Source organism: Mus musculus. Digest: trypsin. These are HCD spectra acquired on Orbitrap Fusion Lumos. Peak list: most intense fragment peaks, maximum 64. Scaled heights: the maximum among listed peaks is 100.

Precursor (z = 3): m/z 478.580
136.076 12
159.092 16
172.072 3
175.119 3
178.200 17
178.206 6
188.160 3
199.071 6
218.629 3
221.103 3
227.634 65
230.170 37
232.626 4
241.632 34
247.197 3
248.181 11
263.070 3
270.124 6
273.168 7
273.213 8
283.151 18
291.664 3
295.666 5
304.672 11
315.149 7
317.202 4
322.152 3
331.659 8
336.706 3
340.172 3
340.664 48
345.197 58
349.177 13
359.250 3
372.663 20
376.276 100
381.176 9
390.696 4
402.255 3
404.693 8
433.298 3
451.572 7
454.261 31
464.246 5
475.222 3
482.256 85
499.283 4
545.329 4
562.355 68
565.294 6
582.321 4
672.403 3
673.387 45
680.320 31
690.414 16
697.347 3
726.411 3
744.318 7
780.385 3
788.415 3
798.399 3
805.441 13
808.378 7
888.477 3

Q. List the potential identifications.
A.
1. (+229.16)-DHM(+15.99)DQWK(+229.16) (0.99)

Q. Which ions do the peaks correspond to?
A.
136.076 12 none
159.092 16 imm. W
172.072 3 none
175.119 3 none
178.200 17 none
178.206 6 none
188.160 3 none
199.071 6 none
218.629 3 none
221.103 3 none
227.634 65 none
230.170 37 tag ion
232.626 4 b2-18^2
241.632 34 b2^2
247.197 3 none
248.181 11 none
263.070 3 internal M(+15.99)D
270.124 6 none
273.168 7 y2-17^2
273.213 8 none
283.151 18 none
291.664 3 none
295.666 5 none
304.672 11 none
315.149 7 b3^2
317.202 4 a1
322.152 3 none
331.659 8 none
336.706 3 none
340.172 3 none
340.664 48 none
345.197 58 b1
349.177 13 none
359.250 3 y1-17
372.663 20 b4^2
376.276 100 y1
381.176 9 none
390.696 4 none
402.255 3 none
404.693 8 none
433.298 3 none
451.572 7 none
454.261 31 a2
464.246 5 b2-18
475.222 3 none
482.256 85 b2
499.283 4 none
545.329 4 y2-17
562.355 68 y2
565.294 6 b3-64
582.321 4 none
672.403 3 y3-18
673.387 45 y3-17
680.320 31 b4-64
690.414 16 y3
697.347 3 none
726.411 3 none
744.318 7 b4
780.385 3 none
788.415 3 y4-17
798.399 3 none
805.441 13 y4
808.378 7 b5-64
888.477 3 y5-64

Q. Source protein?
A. Sterol 26-hydroxylase, mitochondrial (Cyp27a1, Q9DBG1), residues 130 to 136.

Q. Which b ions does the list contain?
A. b1, b2, b3 and b4.

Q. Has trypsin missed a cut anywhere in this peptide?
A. None present.

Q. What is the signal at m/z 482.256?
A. Identity of m/z 482.256: b2 - the first 2 residues (DH), charge 1+.